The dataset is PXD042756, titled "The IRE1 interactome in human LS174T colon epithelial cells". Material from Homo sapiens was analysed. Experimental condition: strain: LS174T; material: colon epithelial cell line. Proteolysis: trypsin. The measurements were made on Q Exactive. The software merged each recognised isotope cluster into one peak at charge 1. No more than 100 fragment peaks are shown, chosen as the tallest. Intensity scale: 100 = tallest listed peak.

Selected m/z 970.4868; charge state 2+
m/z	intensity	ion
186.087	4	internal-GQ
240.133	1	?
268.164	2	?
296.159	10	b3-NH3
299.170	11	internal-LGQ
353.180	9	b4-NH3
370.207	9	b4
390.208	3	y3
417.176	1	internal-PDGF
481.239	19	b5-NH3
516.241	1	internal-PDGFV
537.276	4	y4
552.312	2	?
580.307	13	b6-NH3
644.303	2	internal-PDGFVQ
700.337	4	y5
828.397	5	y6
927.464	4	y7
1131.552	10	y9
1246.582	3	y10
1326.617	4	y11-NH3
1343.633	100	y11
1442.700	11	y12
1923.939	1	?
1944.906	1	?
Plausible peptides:
- QALGQVPDGFVQYFTNR | near certain, 99%
Mods: none
Molecular formula: C88H130N24O26
Monoisotopic mass: 1938.9588 Da
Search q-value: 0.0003
Taxon: Homo sapiens
Order not shown by the fragments: Q1-G4, G9-F10, T15-R17